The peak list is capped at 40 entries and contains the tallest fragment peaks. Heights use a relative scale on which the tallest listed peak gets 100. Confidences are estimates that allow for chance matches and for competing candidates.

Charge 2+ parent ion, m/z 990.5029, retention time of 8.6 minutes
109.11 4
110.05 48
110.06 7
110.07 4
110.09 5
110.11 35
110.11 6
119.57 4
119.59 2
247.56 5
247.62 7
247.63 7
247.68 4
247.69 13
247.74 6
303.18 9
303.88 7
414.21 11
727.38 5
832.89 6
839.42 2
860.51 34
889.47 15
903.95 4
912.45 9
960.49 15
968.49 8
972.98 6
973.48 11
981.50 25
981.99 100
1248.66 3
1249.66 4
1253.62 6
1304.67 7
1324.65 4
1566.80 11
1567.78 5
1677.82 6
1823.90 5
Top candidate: RQEGGKAPASSLHTQEAGR (90%)
PTMs: none
Molecular formula: C80H134N30O29
Mass error: -1.0 ppm
Share of listed intensity explained: 43%
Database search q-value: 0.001
From protein: Supervillin (SVIL, O95425)
Species: Homo sapiens
Order not fixed by the main ion series: Q2-E3, G4-K6, P8-E16, A17-R19
Ion assignments: 110.07 = H immonium, 303.18 = y3, 414.21 = b3, 727.38 = b7, 839.42 = b16^2, 903.95 = y18-17^2, 912.45 = y18^2, 981.50 = p-18^2, 981.99 = p-17^2, 1253.62 = y12, 1324.65 = y13, 1566.80 = y16, 1677.82 = b16, 1823.90 = y18

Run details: Material from Homo sapiens was analysed. Experimental condition: material: right atrium biopsy; clinical group: mitral valve regurgitation; fraction: 2. Enzyme: trypsin. The spectra come from Q Exactive, and fragmentation was by HCD.